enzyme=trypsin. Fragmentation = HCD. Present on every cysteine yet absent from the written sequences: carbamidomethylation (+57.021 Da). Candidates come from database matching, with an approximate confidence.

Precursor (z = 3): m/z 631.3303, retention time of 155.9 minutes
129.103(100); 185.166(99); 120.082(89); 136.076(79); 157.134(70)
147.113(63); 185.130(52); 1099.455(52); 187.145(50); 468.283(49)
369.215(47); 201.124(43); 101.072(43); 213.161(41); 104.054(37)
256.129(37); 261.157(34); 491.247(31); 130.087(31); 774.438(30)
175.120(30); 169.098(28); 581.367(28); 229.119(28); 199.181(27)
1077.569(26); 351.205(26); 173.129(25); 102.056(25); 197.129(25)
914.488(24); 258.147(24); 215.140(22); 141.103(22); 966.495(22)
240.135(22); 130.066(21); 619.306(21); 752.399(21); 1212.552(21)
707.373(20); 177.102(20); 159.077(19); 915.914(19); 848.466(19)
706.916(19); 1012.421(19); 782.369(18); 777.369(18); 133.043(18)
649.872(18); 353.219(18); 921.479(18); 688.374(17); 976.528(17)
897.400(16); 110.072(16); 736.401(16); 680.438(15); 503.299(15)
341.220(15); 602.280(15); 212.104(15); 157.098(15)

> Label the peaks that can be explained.
mz,ion
147.113,y1
261.157,y2
491.247,y4
619.306,y5
782.369,y6
897.400,y7
1012.421,y8
1099.455,y9
1212.552,y10
213.161,b2
468.283,b5
581.367,b6
680.438,b7
129.103,y1-H2O
130.087,y1-NH3
602.280,y5-NH3
185.166,a2
256.129,int PAS
369.215,int LPAS
101.072,imm Q
102.056,imm E
136.076,imm Y

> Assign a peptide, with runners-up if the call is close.
VLPASLVISDDYQTENK
Conf.: 99%

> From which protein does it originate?
TELO2-interacting protein 2 (TTI2, Q6NXR4), residues 248 to 264.

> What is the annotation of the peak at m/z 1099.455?
The signal at m/z 1099.455 is annotated y9: the last 9 residues (SDDYQTENK), charge 1+.